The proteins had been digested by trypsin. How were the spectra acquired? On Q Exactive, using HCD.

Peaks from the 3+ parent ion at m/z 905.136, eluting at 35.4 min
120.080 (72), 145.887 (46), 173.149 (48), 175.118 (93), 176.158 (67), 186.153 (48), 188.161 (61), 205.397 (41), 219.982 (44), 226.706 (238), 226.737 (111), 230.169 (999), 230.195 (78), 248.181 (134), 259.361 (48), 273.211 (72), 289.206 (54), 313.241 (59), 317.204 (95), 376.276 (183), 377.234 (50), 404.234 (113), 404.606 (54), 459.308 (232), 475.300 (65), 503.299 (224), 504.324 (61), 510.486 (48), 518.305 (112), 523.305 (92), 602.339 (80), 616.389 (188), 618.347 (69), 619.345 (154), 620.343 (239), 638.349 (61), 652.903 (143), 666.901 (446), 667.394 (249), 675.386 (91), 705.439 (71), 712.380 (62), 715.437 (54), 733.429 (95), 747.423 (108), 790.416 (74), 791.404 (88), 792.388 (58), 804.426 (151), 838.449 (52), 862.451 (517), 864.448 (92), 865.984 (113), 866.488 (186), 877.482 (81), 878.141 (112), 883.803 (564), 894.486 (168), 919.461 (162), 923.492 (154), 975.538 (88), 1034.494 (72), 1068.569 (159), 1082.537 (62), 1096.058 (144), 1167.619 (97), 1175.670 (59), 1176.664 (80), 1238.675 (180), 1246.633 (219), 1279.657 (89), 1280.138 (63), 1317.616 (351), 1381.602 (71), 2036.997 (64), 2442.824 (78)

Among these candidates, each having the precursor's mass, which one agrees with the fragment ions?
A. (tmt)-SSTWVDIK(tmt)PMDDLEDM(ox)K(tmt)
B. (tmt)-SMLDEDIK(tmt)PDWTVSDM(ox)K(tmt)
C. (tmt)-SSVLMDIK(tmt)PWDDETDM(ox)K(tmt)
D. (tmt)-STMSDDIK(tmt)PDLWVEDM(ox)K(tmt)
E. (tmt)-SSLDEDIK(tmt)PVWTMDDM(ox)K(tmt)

C fits best.

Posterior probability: 99%
Assignments: 230.169 = intact tag | 289.206 = a1 | 317.204 = b1 | 376.276 = y1 | 404.234 = b2 | 459.308 = y2-CH4SO | 475.300 = a3 | 503.299 = b3 | 523.305 = y2 | 616.389 = b4 | 620.343 = y3-H2O | 638.349 = y3 | 666.901 = b8^2 | 667.394 = b8^2+i | 675.386 = y4-CH4SO | 715.437 = b9^2 | 747.423 = b5 | 804.426 = y5-CH4SO | 862.451 = b6 | 865.984 = b11^2 | 866.488 = b11^2+i | 883.803 = precursor-CH4SO^3 | 919.461 = y6-CH4SO | 923.492 = b12^2 | 975.538 = b7 | 1034.494 = y7-CH4SO | 1096.058 = b15^2 | 1317.616 = y9-CH4SO | 1381.602 = y9